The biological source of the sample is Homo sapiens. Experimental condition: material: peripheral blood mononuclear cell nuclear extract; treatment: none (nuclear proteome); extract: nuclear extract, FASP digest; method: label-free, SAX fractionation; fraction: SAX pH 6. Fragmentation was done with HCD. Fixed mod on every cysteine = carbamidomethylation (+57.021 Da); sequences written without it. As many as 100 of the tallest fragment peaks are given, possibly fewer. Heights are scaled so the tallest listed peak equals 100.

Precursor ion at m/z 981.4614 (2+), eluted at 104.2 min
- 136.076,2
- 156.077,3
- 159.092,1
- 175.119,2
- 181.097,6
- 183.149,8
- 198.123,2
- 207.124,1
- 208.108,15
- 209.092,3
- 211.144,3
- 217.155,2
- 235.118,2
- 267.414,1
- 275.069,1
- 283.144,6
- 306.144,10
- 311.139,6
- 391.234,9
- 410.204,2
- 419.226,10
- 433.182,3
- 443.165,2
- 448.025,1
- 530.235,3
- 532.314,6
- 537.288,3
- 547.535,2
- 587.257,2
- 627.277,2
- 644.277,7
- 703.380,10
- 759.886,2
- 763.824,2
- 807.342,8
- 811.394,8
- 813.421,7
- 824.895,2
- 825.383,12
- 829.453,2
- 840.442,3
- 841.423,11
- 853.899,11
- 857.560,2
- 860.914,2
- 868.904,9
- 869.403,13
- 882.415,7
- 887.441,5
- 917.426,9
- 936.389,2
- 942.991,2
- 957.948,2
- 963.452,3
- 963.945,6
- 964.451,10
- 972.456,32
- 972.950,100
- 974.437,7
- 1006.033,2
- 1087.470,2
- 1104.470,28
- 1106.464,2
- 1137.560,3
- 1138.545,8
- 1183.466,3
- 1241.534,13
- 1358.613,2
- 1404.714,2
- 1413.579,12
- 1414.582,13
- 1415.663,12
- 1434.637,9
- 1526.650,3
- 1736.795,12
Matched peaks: 136.076 = immonium Y, 183.149 = int PL-28, 198.123 = a2, 207.124 = int HP-28, 208.108 = b2-18, 209.092 = b2-17, 211.144 = int PL, 235.118 = int HP, 306.144 = b3-17, 419.226 = b4-17, 433.182 = y4, 530.235 = y5, 532.314 = b5-17, 587.257 = y6, 644.277 = y7, 703.380 = b7-18, 763.824 = y15^2+, 807.342 = y8, 824.895 = b16-18^2+, 825.383 = b16-17^2+, 840.442 = b8-18, 841.423 = b8-17, 853.899 = b17-17^2+, 868.904 = y17^2+, 869.403 = y17^2+ M+1, 882.415 = b18-17^2+, 917.426 = y18^2+, 936.389 = y9, 972.456 = p-18^2+, 972.950 = p-17^2+, 1104.470 = y11, 1137.560 = b11-18, 1138.545 = b11-17, 1241.534 = y12, 1413.579 = y14, 1414.582 = y14 M+1, 1415.663 = b14-17, 1526.650 = y15, 1736.795 = y17
First choice: QPPLLGDHPAEYGGPHGGY
How sure: firm
Mods: none | Formula: C89H124N24O27 | Bond coverage: 12 of 18 | Protein match: Heterogeneous nuclear ribonucleoprotein L (HNRNPL, P14866)